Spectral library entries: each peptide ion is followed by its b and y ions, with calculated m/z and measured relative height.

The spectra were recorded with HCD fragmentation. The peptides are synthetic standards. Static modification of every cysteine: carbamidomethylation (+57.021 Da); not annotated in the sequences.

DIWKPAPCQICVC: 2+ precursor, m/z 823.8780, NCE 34
179.048, 100 = y1; 229.118, 22 = b2; 278.117, 32 = y2; 404.721, 1 = b7 2+; 415.198, 17 = b3; 438.148, 14 = y3; 484.737, 3 = b8 2+; 543.293, 4 = b4
548.766, 3 = b9 2+; 551.232, 4 = y4; 605.308, 3 = b10 2+; 640.345, 8 = b5; 711.382, 27 = b6; 936.374, 14 = y7; 968.466, 10 = b8; 1096.524, 23 = b9
1104.464, 8 = y9; 1209.609, 10 = b10; 1232.558, 6 = y10; 1369.639, 5 = b11; 1418.638, 2 = y11

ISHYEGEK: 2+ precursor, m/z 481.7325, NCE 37
147.113, 57 = y1; 333.177, 45 = y3; 338.182, 12 = b3; 381.674, 89 = y6 2+; 425.190, 51 = y7 2+; 462.219, 51 = y4; 625.283, 100 = y5; 762.342, 47 = y6
849.374, 50 = y7

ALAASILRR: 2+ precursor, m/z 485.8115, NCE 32
175.119, 100 = y1; 185.128, 42 = b2; 256.166, 25 = b3; 327.203, 4 = b4; 331.220, 3 = y2; 358.232, 3 = y6 2+; 393.751, 26 = y7 2+; 444.304, 4 = y3
450.293, 14 = y8 2+; 557.388, 5 = y4; 644.420, 10 = y5; 715.457, 14 = y6; 786.494, 21 = y7

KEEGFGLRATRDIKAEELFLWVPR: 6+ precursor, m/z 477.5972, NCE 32
136.589, 5 = y2 2+; 175.119, 36 = y1; 272.172, 100 = y2; 279.163, 2 = y4 2+; 371.240, 29 = y3; 557.319, 22 = y4; 601.323, 4 = b16 3+; 623.339, 2 = b11 2+
630.343, 4 = y10 2+; 644.338, 10 = b17 3+; 680.852, 5 = b12 2+; 682.032, 22 = b18 3+; 731.055, 21 = b19 3+; 768.750, 4 = b20 3+; 901.481, 2 = b16 2+; 966.003, 3 = b17 2+
1022.545, 3 = b18 2+; 1096.079, 3 = b19 2+

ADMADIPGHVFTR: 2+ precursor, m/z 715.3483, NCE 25
187.071, 3 = b2; 318.112, 16 = b3; 389.149, 9 = b4; 407.222, 6 = y7 2+; 423.235, 3 = y3; 463.764, 4 = y8 2+; 504.176, 30 = b5; 522.303, 3 = y4
556.796, 4 = y10 2+; 617.260, 18 = b6; 622.316, 11 = y11 2+; 813.437, 100 = y7; 926.521, 10 = y8; 1007.461, 4 = b10; 1041.548, 8 = y9; 1112.585, 7 = y10